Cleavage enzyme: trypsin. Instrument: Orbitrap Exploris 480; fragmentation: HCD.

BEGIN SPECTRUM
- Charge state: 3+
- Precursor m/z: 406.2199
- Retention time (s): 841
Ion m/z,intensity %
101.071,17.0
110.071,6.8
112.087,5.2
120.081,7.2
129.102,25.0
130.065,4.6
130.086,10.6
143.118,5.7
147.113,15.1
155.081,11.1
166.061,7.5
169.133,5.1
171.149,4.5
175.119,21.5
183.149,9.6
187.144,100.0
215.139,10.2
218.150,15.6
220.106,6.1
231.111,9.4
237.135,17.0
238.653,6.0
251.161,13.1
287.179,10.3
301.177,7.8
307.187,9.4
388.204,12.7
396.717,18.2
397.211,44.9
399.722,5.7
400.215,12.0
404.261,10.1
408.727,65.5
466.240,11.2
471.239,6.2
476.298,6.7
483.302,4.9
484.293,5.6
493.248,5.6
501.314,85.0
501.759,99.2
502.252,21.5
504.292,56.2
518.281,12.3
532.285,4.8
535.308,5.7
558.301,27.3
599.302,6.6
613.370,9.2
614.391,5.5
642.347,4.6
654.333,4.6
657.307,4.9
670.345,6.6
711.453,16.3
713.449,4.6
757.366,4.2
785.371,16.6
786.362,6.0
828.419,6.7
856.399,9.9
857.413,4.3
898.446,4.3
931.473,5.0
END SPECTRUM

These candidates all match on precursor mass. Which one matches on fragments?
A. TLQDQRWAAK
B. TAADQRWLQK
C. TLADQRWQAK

Candidate C.

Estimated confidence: 0.99
Explained peaks:
| m/z | ion |
|---|---|
| 101.071 | imm(Q) |
| 112.087 | imm(R-NH3) |
| 129.102 | y1-H2O |
| 130.086 | y1-NH3 |
| 147.113 | y1 |
| 187.144 | a2 |
| 215.139 | b2 |
| 218.150 | y2 |
| 400.215 | p-H2O+++ |
| 408.727 | y6++ |
| 466.240 | y7++ |
| 493.248 | y8-NH3++ |
| 501.759 | y8++ |
| 532.285 | y4 |
| 558.301 | y9++ |
| 599.302 | int(QRWQ) |
| 931.473 | y7 |